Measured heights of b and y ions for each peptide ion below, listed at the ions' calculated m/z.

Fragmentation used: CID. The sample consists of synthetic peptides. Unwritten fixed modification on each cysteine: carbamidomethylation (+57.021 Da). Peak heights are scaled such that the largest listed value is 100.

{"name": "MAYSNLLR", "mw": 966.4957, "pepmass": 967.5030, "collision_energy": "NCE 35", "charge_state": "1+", "x": [288.203,366.148,401.287,453.180,515.330,567.223,602.362,680.307,765.425,793.391,836.462], "h": [2.02,26.27,25.24,14.14,39.40,28.27,43.43,100.00,70.70,32.32,21.22], "ann": ["y2+","b3+","y3+","b4+","y4+","b5+","y5+","b6+","y6+","b7+","y7+"]}

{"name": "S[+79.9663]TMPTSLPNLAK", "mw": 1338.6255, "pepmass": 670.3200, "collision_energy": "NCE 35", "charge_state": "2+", "x": [218.150,269.053,331.234,371.727,400.094,445.277,470.777,536.297,542.330,586.821,598.194,655.414,742.446,798.310,843.493,940.546,1009.406,1122.490,1193.527], "h": [3.00,4.00,1.00,5.00,28.00,3.00,22.00,12.00,38.99,3.00,3.00,15.00,6.00,9.00,2.00,100.00,3.00,3.00,2.00], "ann": ["y2+","b2+","y3+","y7++","b3+","y4+","y9++","y10++","y5+","y11++","b5+","y6+","y7+","b7+","y8+","y9+","b9+","b10+","b11+"]}

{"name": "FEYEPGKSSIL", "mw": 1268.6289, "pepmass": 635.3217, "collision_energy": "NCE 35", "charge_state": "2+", "x": [245.186,277.118,351.213,419.250,440.182,497.266,513.232,547.345,569.224,604.366,701.419,830.462,851.393,938.425,993.525,1025.457,1138.542], "h": [2.00,23.00,2.00,2.00,13.00,4.00,3.00,6.00,89.01,4.00,100.00,13.00,4.00,1.00,31.01,8.00,9.00], "ann": ["y2+","b2+","y7++","y4+","b3+","y9++","b9++","y5+","b4+","y6+","y7+","y8+","b7+","b8+","y9+","b9+","b10+"]}

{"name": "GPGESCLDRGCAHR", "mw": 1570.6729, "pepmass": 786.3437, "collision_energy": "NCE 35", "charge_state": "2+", "x": [312.178,341.146,383.215,492.743,543.246,572.759,588.208,600.267,616.275,680.796,699.288,701.292,709.307,756.368,757.833,816.319,972.420,1029.442,1189.472,1260.510,1397.568], "h": [3.00,2.00,3.00,2.00,4.00,2.00,1.00,33.01,47.00,8.00,12.00,5.00,29.00,100.00,22.00,31.01,9.00,1.00,4.00,6.00,42.99], "ann": ["y2+","b4+","y3+","y8++","y4+","y9++","b6+","y5+","y10++","y11++","b13++","b7+","y12++","y6+","y13++","b8+","b9+","b10+","b11+","b12+","b13+"]}

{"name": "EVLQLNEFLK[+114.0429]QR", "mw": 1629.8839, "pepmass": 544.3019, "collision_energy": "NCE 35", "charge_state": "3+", "x": [175.119,229.118,273.161,303.178,329.703,403.238,467.759,524.780,581.322,645.352,658.399,701.894,805.468,826.430], "h": [2.00,9.00,15.00,6.00,12.00,16.00,6.00,39.99,100.00,73.00,2.00,40.99,1.00,1.00], "ann": ["y1+","b2+","y3++","y2+","y4++","y5++","y6++","y7++","y8++","y9++","y4+","y10++","y5+","b7+"]}

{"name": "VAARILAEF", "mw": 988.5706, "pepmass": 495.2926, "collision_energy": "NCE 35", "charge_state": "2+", "x": [166.086,171.113,242.150,295.129,312.713,348.232,366.166,374.721,398.251,410.240,412.753,445.758,479.250,511.335,592.334,624.419,695.456,748.435,819.472,824.499,890.509], "h": [35.01,3.00,1.00,14.00,5.00,6.00,50.00,1.00,22.00,5.00,79.00,7.00,21.00,6.00,4.00,100.00,56.98,2.00,21.00,98.00,3.00], "ann": ["y1+","b2+","b3+","y2+","b6++","b7++","y3+","y6++","b4+","y7++","b8++","y8++","y4+","b5+","y5+","b6+","b7+","y6+","y7+","b8+","y8+"]}

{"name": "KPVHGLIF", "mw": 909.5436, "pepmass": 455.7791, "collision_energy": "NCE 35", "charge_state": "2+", "x": [166.086,226.155,231.645,279.170,316.698,325.223,373.240,392.254,462.282,519.304,586.335,632.388,685.403,745.472,782.456], "h": [11.00,2.00,2.00,11.00,8.00,4.00,100.00,1.00,3.00,1.00,5.00,25.00,2.00,24.00,4.00], "ann": ["y1+","b2+","b4++","y2+","b6++","b3+","b7++","y3+","b4+","b5+","y5+","b6+","y6+","b7+","y7+"]}

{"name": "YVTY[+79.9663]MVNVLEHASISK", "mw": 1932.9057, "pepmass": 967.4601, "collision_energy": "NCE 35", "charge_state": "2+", "x": [347.229,434.261,442.745,492.280,505.298,549.301,598.835,607.216,642.357,664.356,715.315,738.257,750.833,771.400,785.870,794.349,836.394,837.325,850.891,884.484,885.928,894.407,951.368,983.552,1050.437,1097.595,1163.521,1196.663,1292.563,1327.704,1429.622,1500.659,1570.734,1587.691,1671.781,1700.775,1770.850,1787.807], "h": [4.00,12.00,3.00,2.00,15.00,1.00,5.00,9.00,30.00,4.00,5.00,16.00,9.00,38.99,21.00,5.00,68.02,20.00,8.00,100.00,24.00,24.00,29.00,24.00,30.00,93.02,11.00,35.01,10.00,36.01,15.00,29.00,7.00,7.00,13.00,18.01,3.00,5.00], "ann": ["y3+","y4+","y8++","y9++","y5+","y10++","y11++","b4+","y6+","y12++","b11++","b5+","b12++","y7+","y13++","b13++","y14++","b6+","b14++","y8+","y15++","b15++","b7+","y9+","b8+","y10+","b9+","y11+","b10+","y12+","b11+","b12+","y13+","b13+","y14+","b14+","y15+","b15+"]}

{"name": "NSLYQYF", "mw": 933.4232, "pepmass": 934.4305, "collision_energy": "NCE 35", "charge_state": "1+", "x": [315.166,329.150,457.208,478.230,606.288,620.271,733.356,769.352], "h": [4.00,3.00,8.00,7.00,12.00,9.00,5.00,100.00], "ann": ["b3+","y2+","y3+","b4+","b5+","y4+","y5+","b6+"]}

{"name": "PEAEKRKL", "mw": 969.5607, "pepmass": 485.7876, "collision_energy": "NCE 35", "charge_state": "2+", "x": [227.103,260.197,272.700,298.140,356.193,372.740,416.298,420.240,427.182,437.261,544.393,673.436,711.378,744.473,839.473,873.515], "h": [35.01,8.00,1.00,12.00,5.00,37.01,10.00,99.02,16.00,24.00,38.99,15.00,9.00,100.00,2.00,15.00], "ann": ["b2+","y2+","y4++","b3+","b6++","y6++","y3+","b7++","b4+","y7++","y4+","y5+","b6+","y6+","b7+","y7+"]}

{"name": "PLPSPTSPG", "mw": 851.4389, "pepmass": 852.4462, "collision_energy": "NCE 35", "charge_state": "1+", "x": [260.124,395.229,458.225,492.282,545.257,593.329,642.309,680.361,755.393,777.414], "h": [2.00,3.00,36.01,2.00,3.00,5.00,100.00,39.99,7.00,3.00], "ann": ["y3+","b4+","y5+","b5+","y6+","b6+","y7+","b7+","y8+","b8+"]}

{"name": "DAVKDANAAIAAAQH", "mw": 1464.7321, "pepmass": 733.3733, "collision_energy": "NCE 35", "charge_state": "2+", "x": [284.135,286.140,341.188,355.172,357.674,376.706,393.193,414.235,426.210,428.712,433.728,469.246,485.254,497.247,520.772,526.760,529.262,556.291,590.807,591.809,600.299,610.331,640.341,655.839,675.860,681.368,714.342,752.405,785.379,856.416,866.448,937.485,969.500,1040.537,1052.512,1111.574,1180.607,1182.611,1310.670], "h": [4.00,6.00,1.00,20.00,2.00,3.00,2.00,9.00,28.00,5.00,2.00,3.00,15.00,72.02,30.00,3.00,21.00,16.00,99.02,18.01,23.00,45.00,30.00,9.00,49.00,47.00,21.00,27.00,16.00,24.00,38.99,43.99,46.00,24.00,100.00,29.00,18.01,26.00,52.98], "ann": ["y2+","b3+","y7++","y3+","b7++","y8++","b8++","b4+","y4+","b9++","y9++","y10++","b10++","y5+","b11++","y11++","b5+","b12++","y12++","b13++","b6+","y6+","y13++","b14++","y14++","y7+","b7+","y8+","b8+","b9+","y9+","y10+","b10+","b11+","y11+","b12+","y12+","b13+","b14+"]}